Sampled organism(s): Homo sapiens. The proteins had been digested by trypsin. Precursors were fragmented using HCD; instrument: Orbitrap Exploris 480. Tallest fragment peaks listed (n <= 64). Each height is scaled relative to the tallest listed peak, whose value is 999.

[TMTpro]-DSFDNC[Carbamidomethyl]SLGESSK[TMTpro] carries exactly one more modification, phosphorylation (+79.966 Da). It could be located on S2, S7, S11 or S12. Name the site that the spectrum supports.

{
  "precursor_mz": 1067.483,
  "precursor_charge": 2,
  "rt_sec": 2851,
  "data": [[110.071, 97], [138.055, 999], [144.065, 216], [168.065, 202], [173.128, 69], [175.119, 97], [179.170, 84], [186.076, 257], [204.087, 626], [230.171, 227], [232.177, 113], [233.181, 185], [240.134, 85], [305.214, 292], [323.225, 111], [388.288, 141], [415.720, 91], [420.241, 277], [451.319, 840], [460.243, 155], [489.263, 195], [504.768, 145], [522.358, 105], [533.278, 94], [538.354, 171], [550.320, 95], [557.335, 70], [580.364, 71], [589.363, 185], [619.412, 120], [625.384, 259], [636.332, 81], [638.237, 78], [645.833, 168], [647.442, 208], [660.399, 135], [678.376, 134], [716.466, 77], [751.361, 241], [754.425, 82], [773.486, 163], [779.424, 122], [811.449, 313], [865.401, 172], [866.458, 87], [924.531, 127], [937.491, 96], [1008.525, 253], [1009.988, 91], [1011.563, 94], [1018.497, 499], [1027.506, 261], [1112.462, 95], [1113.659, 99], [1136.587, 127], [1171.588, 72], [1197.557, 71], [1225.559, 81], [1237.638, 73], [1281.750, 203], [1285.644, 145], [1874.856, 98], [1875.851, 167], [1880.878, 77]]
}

With the modification on S2 there is a fit to y7 at 1011.563, y8 at 1171.588 and y9 at 1285.644; with it on S7 there is not. y3 at 625.384, y5 at 811.449 and y9 at 1285.644 can be matched with the modification on S2, but not with it on S11. S2, not S12, is consistent with y2 at 538.354, y3 at 625.384 and y5 at 811.449. The residue carrying it is S2: [TMTpro]-DS[Phospho]FDNC[Carbamidomethyl]SLGESSK[TMTpro].

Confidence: high
Annotation: cleaved tag at 305.214 | b1 at 420.241 | y1 at 451.319 | b2-H3PO4 at 489.263 | y2 at 538.354 | y3 at 625.384 | b3-H3PO4 at 636.332 | b4-H3PO4 at 751.361 | y4 at 754.425 | y5 at 811.449 | b5-H3PO4 at 865.401 | y6 at 924.531 | y7 at 1011.563 | parent-H3PO4²⁺ at 1018.497 | b7-H3PO4 at 1112.462 | y8 at 1171.588 | y9 at 1285.644